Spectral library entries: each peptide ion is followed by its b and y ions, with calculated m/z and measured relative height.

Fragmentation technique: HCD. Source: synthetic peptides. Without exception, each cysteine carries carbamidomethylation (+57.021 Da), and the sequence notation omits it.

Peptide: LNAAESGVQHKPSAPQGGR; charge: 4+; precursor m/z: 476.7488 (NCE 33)
175.119	9	y1
228.134	38	b2
257.640	48	y5²⁺
289.162	23	y3
299.171	12	b3
385.201	14	y8²⁺
417.220	20	y4
440.237	3	y13³⁺
449.249	13	y9²⁺
469.248	15	y14³⁺
512.262	7	y15³⁺
514.273	47	y5
517.778	16	y10²⁺
535.941	14	y16³⁺
559.620	11	y17³⁺
581.807	10	y11²⁺
585.310	10	y6
586.283	13	b6
631.342	7	y12²⁺
643.305	6	b7
659.852	20	y13²⁺
672.342	9	y7
703.368	62	y14²⁺
767.890	41	y15²⁺
769.395	100	y8
803.408	39	y16²⁺
897.490	11	y9
1034.549	6	y10

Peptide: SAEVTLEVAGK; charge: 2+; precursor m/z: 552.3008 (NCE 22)
147.113	2	y1
159.076	44	b2
204.134	12	y2
275.171	13	y3
288.119	61	b3
374.240	11	y4
387.187	29	b4
408.745	1	y8²⁺
473.266	17	y9²⁺
488.235	11	b5
503.282	23	y5
508.785	4	y10²⁺
601.319	3	b6
616.366	27	y6
717.414	100	y7
730.362	3	b7
816.483	57	y8
829.430	3	b8
900.467	3	b9
945.525	45	y9
1016.562	1	y10

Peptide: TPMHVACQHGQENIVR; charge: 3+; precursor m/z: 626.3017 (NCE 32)
175.119	44	y1
199.108	25	b2
467.207	24	b4
476.752	41	y8²⁺
566.276	14	b5
620.796	22	y10²⁺
630.357	11	y5
656.315	74	y11²⁺
705.849	90	y12²⁺
758.416	23	y6
774.378	88	y13²⁺
815.437	100	y7
839.899	30	y14²⁺
888.425	13	y15²⁺
925.402	17	b8
952.496	26	y8

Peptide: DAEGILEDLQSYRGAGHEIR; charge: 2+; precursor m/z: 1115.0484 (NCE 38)
175.119	63	y1
187.071	36	b2
288.203	75	y2
316.114	16	b3
373.135	64	b4
417.246	3	y3
486.219	23	b5
554.305	10	y4
599.304	4	b6
611.326	9	y5
637.323	5	y11²⁺
682.363	3	y6
693.865	100	y12²⁺
739.385	31	y7
751.379	22	y13²⁺
957.495	23	y17²⁺
1057.535	40	y19²⁺
1058.549	26	y9

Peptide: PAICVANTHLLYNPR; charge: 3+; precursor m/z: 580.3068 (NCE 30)
169.097	100	b2
175.119	26	y1
272.172	17	y2
282.181	23	b3
386.215	12	y3
442.212	9	b4
456.756	11	y7²⁺
482.737	29	b9²⁺
507.280	8	y8²⁺
539.279	20	b10²⁺
549.278	38	y4
599.820	35	y10²⁺
649.354	34	y11²⁺
662.362	67	y5
729.370	98	y12²⁺
775.446	45	y6
785.912	94	y13²⁺
821.430	55	y14²⁺
912.505	19	y7
1198.633	12	y10

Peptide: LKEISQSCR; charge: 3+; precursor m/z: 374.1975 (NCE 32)
175.119	55	y1
211.594	4	y3²⁺
242.186	19	b2
335.150	27	y2
371.229	28	b3
422.182	100	y3
484.313	4	b4
504.251	4	y8²⁺
550.240	22	y4
571.345	3	b5
637.272	18	y5
750.356	9	y6
879.399	6	y7

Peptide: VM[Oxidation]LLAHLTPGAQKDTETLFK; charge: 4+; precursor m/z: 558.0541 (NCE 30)
147.113	44	y1
204.136	7	y3²⁺
247.111	25	b2
294.181	22	y2
341.191	20	b6²⁺
360.195	11	b3
445.570	17	y12³⁺
448.257	22	b8²⁺
491.266	18	y8²⁺
555.295	10	y9²⁺
562.633	11	y15³⁺
586.312	25	y16³⁺
624.007	21	y17³⁺
661.702	70	y18³⁺
667.851	100	y12²⁺
681.375	22	b6
710.714	61	y19³⁺
718.375	38	y13²⁺
738.403	17	y6
774.917	18	y14²⁺
843.446	15	y15²⁺
853.430	36	y7
981.525	12	y8

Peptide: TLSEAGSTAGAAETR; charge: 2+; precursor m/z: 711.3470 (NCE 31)
175.119	10	y1
215.139	44	b2
276.167	15	y2
302.171	12	b3
405.209	6	y3
431.214	9	b4
476.246	13	y4
502.251	6	b5
547.283	12	y5
604.305	50	y6
675.342	31	y7
776.390	32	y8
863.422	25	y9
920.443	100	y10
991.480	54	y11
1120.523	16	y12
1207.555	57	y13

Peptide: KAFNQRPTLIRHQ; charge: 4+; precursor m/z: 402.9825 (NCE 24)
147.076	43	y1
373.209	2	b6²⁺
421.574	4	y10³⁺
432.756	8	y7²⁺
440.236	12	y3
442.598	5	b11³⁺
461.251	4	b4
470.597	52	y11³⁺
472.259	15	b8²⁺
488.285	59	b12³⁺
494.276	100	y12³⁺
528.801	10	b9²⁺
553.320	14	y4
574.836	11	y9²⁺
631.857	60	y10²⁺
663.394	13	b11²⁺
705.392	8	y11²⁺